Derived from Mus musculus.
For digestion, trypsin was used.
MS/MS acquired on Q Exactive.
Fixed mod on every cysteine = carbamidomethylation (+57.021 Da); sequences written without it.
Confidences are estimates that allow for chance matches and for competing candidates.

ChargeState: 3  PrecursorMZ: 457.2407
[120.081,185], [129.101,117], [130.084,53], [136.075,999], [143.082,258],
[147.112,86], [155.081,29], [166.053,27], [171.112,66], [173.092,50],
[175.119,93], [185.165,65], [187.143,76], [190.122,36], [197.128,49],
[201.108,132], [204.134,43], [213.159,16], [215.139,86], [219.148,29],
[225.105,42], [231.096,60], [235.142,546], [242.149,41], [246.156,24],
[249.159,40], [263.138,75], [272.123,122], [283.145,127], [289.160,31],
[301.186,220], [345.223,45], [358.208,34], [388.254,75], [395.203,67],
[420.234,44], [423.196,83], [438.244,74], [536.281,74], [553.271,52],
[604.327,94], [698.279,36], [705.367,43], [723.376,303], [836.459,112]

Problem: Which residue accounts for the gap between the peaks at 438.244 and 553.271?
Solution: A residue mass of 115.027, that of aspartate (D), matches the observed gap of 115.027.

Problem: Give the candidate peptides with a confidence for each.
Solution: YVAAELGLDHPGK
ID confidence: secure
Other contenders: none

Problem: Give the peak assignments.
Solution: 129.10 -> y1-H2O | 130.08 -> y1-NH3 | 136.08 -> imm. Y | 143.08 -> AA internal | 147.11 -> y1 | 155.08 -> PG internal | 171.11 -> VA internal | 204.13 -> y2 | 235.14 -> a2 | 242.15 -> VAA internal | 263.14 -> b2 | 272.12 -> AAE internal | 301.19 -> y3 | 420.23 -> y4-H2O | 423.20 -> GLDH internal | 438.24 -> y4 | 553.27 -> y5 | 705.37 -> y7-H2O | 723.38 -> y7 | 836.46 -> y8

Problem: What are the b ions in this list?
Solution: b2.

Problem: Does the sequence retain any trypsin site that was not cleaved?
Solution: None present.

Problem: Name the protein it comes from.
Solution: Uridine phosphorylase 1 (Upp1, P52624), residues 72 to 84.